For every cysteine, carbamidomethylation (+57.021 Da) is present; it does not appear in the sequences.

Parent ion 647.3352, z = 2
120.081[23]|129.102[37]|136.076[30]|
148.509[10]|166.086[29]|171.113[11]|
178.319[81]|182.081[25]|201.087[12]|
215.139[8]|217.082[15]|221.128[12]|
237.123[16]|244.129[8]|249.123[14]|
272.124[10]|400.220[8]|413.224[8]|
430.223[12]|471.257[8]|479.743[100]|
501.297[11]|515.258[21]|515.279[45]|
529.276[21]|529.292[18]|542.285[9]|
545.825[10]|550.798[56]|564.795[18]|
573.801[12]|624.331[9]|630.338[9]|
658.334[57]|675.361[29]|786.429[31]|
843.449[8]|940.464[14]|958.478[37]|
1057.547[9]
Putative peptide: RCLVEKGDVAF
How sure: confident
Molecular formula: C56H92N16O17S
Calculated monoisotopic mass: 1292.6547 Da
Precursor mass error: +0.9 ppm
Cleavages seen: 8 of 10
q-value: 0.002
Matched peaks: 120.08 imm(F); 166.09 y1; 171.11 int VA; 237.12 y2; 272.12 int GDV; 400.22 int KGDV; 413.22 b7-H2O^2; 430.22 b3; 479.74 b8^2; 501.30 a4; 529.28 b9^2; 529.29 b4; 564.80 b10^2; 630.34 a5; 658.33 b5; 786.43 b6; 843.45 b7; 940.46 b8-H2O; 958.48 b8; 1057.55 b9

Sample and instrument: Sample organism: Homo sapiens. Conditions of this sample: method: Orbitrap Fusion Lumos, chymotrypsin digest, EThcD. The digesting enzyme was chymotrypsin. Fragmentation by HCD.